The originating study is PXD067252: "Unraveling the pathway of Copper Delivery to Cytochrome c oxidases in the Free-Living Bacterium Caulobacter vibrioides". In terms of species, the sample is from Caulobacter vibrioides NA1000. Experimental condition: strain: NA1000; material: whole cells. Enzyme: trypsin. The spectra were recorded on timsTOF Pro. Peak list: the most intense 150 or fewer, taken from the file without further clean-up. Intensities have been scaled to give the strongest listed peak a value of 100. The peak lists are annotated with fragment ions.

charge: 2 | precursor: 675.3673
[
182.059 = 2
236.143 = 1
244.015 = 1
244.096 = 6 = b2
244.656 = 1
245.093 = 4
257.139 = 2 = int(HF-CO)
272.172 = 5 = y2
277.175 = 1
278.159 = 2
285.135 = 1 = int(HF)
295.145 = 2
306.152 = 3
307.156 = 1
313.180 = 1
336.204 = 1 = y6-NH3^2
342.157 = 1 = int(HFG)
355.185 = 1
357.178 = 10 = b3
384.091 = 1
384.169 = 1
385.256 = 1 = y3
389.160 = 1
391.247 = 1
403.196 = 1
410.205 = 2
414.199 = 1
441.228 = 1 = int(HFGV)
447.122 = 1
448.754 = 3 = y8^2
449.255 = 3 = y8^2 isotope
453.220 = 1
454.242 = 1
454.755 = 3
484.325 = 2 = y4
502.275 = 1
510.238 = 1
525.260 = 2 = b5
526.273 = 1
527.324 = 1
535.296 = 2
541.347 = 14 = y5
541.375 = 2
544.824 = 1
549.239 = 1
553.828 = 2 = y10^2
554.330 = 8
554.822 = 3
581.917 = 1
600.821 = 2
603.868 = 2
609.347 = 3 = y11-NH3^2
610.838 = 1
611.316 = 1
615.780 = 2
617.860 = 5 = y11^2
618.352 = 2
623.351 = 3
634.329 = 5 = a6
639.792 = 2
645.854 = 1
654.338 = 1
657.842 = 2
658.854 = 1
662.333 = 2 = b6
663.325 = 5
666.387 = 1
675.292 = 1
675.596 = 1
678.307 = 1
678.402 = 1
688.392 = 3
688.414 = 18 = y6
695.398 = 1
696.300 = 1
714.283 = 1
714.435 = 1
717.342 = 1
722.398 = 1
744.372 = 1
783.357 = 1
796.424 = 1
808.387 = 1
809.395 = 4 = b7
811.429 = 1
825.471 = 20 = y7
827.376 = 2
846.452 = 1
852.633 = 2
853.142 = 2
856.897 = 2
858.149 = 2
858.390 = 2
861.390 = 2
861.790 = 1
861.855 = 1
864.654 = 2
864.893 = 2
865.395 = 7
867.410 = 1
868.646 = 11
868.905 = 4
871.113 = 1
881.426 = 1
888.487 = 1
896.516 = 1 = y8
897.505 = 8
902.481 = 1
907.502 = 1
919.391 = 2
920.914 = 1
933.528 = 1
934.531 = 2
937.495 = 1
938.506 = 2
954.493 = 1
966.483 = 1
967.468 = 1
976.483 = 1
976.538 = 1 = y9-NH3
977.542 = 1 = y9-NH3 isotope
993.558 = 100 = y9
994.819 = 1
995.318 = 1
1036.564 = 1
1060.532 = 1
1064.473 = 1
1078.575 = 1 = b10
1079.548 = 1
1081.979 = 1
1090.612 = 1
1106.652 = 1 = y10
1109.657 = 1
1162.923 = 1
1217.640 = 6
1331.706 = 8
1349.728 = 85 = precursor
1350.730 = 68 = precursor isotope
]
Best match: DQLPAHFGVLPR (prob. 99%)
Theoretical neutral mass: 1348.7252 Da | Error: -3.8 ppm | Intensity explained: 66% | Bonds covered: 10 of 11 | From protein: Conserved hypothetical cytosolic protein (CCNA_01109, A0A0H3C8N6) | Location: 348-359 | Protein's organism: Caulobacter vibrioides | Cleavage: one end was not made by the enzyme | Order not shown by the fragments: P11-R12